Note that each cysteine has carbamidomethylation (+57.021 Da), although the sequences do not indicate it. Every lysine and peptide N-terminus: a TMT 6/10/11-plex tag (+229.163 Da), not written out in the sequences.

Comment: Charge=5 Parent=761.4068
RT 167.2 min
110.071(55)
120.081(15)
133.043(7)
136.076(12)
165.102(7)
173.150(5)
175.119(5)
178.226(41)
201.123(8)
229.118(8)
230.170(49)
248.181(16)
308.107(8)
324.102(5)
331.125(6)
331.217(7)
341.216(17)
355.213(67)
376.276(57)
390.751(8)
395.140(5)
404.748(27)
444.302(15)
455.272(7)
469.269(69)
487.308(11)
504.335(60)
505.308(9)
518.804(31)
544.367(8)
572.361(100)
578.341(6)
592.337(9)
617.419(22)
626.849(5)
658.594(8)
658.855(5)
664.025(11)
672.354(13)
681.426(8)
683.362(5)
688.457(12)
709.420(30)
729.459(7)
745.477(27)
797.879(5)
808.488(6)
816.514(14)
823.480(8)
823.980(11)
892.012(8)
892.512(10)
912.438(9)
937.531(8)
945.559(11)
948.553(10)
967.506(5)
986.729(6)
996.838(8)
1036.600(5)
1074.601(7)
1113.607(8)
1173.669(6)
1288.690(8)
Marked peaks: y1 +K at 376.276, y2 +Q at 504.335, y3 +L at 617.419, y4 +A at 688.457, y5 +G at 745.477, y6 +A at 816.514, y7 +E at 945.559, y8 +E at 1074.601, y9 +V at 1173.669, y10 +D at 1288.690, y11++ +K at 823.480, y12++ +H at 892.012, y13++ +L at 948.553, y16++ +SQD at 1113.607, b1 +T at 331.217, b2 +I at 444.302, b3 +Q at 572.361, b4 +H at 709.420, b4++ at 355.213, b5 +V at 808.488, b5++ at 404.748, b6 +E at 937.531, b6++ at 469.269, b7 +V at 1036.600, b7++ at 518.804, b8++ +F at 592.337, b9++ +C at 672.354, y2-NH3 at 487.308, a3 at 544.367, a4 at 681.426, int. VE-CO at 201.123, int. VE at 229.118, int. FC at 308.107, int. CY at 324.102, int. SQD at 331.125, int. CYA at 395.140, imm(H) at 110.071, imm(F) at 120.081, imm(C(cam)) at 133.043, imm(Y) at 136.076, whole tag at 230.170, y11++ 13C at 823.980, y12++ 13C at 892.512
Putative peptide: TIQHVEVFCYASQDLHKDVEEAGALQK (confident)
Modified residues: only the fixed ones; Formula: C160[13C]12H271N40[15N]3O51S; Calculated monoisotopic mass: 3801.9968 Da; Precursor mass error: +0.2 ppm; Matched intensity: 82%; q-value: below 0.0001; Protein: Rab proteins geranylgeranyltransferase component A 1 (Chm, Q9QXG2); Neutral mass: 3801.998 Da; Residues whose order the peaks leave open: Y10-A11, S12-D14

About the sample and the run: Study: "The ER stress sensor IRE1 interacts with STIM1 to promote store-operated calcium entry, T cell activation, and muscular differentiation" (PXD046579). In terms of species, the sample is from Mus musculus. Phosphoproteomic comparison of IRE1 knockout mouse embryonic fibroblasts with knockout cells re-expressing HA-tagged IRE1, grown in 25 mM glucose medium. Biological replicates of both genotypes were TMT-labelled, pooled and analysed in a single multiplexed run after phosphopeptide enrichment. Conditions of this sample: strain: mouse embryonic fibroblasts; material: cells; medium: 25 mM glucose medium; extract: Fe-NTA phosphopeptide enrichment; mixed genotypes: IRE1 knockout and IRE1 knockout with IRE1-HA re-expression. Proteolysis was carried out with trypsin. Tandem mass spectra were obtained on Orbitrap Fusion Lumos by means of HCD fragmentation.